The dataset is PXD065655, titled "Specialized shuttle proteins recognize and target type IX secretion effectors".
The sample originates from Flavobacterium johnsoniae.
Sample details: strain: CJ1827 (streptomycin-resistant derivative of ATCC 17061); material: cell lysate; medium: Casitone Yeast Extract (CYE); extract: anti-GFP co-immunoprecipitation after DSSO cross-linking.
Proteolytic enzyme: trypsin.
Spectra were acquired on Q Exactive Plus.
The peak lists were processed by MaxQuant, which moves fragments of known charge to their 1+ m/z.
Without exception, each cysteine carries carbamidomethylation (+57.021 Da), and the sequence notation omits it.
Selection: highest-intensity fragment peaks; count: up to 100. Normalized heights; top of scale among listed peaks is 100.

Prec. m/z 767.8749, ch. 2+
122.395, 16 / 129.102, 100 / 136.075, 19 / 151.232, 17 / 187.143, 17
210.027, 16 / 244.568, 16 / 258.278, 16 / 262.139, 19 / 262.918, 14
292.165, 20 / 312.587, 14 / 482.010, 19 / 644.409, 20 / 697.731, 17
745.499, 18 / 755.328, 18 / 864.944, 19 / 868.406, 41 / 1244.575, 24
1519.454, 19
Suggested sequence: YKDFILYNTDDK - 90%
Modifications: none
Source protein: Lipid/polyisoprenoid-binding YceI-like domain-containing protein (SAMN05444388_101125, A0A1M5FVG6)
Organism: Flavobacterium johnsoniae
Measured neutral mass: 1533.735 Da
Interpreted peaks:
m/z 129.10: y1-H2O
m/z 868.41: y7
m/z 292.17: b2
m/z 136.08: immonium Y
m/z 262.14: y2
m/z 755.33: y6